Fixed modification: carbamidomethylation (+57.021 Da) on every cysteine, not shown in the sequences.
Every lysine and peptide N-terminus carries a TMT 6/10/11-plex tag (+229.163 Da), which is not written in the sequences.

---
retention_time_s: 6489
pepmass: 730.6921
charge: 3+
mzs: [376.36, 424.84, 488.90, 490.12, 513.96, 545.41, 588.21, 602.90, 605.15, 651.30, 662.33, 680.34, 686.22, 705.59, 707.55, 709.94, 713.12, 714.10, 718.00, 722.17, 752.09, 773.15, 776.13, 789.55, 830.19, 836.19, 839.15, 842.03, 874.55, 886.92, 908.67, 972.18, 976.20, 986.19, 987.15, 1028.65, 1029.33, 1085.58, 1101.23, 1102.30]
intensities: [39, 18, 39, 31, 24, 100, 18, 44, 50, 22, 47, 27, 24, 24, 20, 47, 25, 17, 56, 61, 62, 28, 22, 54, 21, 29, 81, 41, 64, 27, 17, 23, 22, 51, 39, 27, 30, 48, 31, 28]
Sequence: DGFLADQLDPIYVAYNM(+15.99) - 90%
Mods: oxidation on M17
Chemical formula: C97[13C]4H149N20[15N]O31S
Explained intensity: 47%
Cleavages seen: 9 of 16
Neutral mass: 2189.054 Da
Fragment annotation:
- 545.41: b8++
- 839.15: b13++
- 874.55: b14++
- 789.55: b12++
- 986.19: y8
- 662.33: b4
- 602.90: b9++
- 987.15: y8 M+1
- 1101.23: y9
- 1102.30: y9 M+1
- 513.96: y4
- 776.13: y6
- 976.20: b7
- 651.30: b10++
- 830.19: b6-H2O or b13-H2O++
- 707.55: b11++
- 424.84: y3-H2O or b6++

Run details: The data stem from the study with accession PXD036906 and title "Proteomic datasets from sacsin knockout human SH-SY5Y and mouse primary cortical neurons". Sampled organism(s): Mus musculus. The peptides come from proteins digested with trypsin. MS/MS fragmentation: CID. MS2 resolution: low (0.5 m/z tolerance).